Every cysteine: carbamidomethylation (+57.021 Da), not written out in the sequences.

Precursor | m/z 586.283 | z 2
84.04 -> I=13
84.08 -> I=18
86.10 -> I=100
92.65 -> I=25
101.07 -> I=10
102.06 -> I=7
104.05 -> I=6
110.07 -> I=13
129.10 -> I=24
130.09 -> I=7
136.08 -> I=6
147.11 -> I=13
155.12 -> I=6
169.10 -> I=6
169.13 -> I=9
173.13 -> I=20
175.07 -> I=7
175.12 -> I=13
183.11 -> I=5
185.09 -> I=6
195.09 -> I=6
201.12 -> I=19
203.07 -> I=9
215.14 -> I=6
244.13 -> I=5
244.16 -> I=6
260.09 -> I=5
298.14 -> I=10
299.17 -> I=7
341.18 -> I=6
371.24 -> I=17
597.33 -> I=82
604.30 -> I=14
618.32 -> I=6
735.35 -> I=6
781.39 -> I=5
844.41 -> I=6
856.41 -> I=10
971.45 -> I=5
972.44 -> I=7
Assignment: LSDSGDPEPVR
Reliability: near certain, 99%
Formula: C48H78N14O20
Theoretical neutral mass: 1170.5517 Da
Share of listed intensity explained: 60%
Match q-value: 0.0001
From protein: Ubiquitin-associated protein 1 (UBAP1, A0A671U4E3)
Residues whose order the peaks leave open: L1-S2, S4-D6, P7-E8, P9-V10
Ions assigned: [(175.12, "y1"), (371.24, "y3"), (597.33, "y5"), (299.17, "y5++"), (856.41, "y8"), (971.45, "y9"), (201.12, "b2"), (183.11, "b2-H2O"), (298.14, "b3-H2O"), (173.13, "a2"), (175.07, "internal SD-CO"), (203.07, "internal SD"), (260.09, "internal DSG"), (84.04, "imm E-H2O"), (86.10, "imm L/I"), (102.06, "imm E")]

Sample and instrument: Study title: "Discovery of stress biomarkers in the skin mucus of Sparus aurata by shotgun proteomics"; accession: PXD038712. The analysed material came from Sparus aurata. Sample details: material: skin mucus; treatment: hypoxia. Proteolytic enzyme: trypsin. The experiment used Q Exactive as its mass spectrometer.